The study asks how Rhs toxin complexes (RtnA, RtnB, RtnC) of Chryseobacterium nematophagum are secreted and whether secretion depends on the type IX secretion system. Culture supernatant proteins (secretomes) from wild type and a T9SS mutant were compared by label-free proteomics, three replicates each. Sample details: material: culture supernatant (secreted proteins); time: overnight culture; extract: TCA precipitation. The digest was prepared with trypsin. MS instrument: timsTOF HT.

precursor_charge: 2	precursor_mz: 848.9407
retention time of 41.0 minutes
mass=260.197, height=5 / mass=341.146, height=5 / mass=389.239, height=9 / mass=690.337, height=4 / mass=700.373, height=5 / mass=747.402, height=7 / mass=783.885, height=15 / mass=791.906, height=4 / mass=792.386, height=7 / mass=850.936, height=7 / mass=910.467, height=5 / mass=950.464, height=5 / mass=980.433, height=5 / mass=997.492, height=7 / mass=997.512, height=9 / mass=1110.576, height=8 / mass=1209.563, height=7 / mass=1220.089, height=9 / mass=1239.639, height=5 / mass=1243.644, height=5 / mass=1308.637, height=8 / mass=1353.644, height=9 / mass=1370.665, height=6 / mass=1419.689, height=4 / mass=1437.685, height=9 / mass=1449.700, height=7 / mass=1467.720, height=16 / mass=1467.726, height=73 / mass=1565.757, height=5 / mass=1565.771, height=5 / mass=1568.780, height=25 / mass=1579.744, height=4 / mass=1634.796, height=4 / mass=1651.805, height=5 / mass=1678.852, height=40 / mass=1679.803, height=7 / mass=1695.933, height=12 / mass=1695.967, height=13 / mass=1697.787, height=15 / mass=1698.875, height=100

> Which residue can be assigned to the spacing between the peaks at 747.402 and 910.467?
The difference is 163.065, which corresponds to tyrosine (Y), residue mass 163.063.

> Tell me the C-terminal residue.
Leucine or isoleucine, L/I.

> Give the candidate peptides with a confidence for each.
- KTPMELSYMQVEKI 0.99

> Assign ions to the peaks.
260.197 [y2] | 389.239 [y3] | 700.373 [b6] | 747.402 [y6] | 910.467 [y7] | 950.464 [b8] | 997.512 [y8] | 1110.576 [y9] | 1209.563 [b10] | 1239.639 [y10] | 1308.637 [b11] | 1353.644 [y11-NH3] | 1370.665 [y11] | 1419.689 [b12-H2O] | 1437.685 [b12] | 1449.700 [y12-H2O] | 1467.720 [y12] | 1565.771 [b13] | 1568.780 [y13]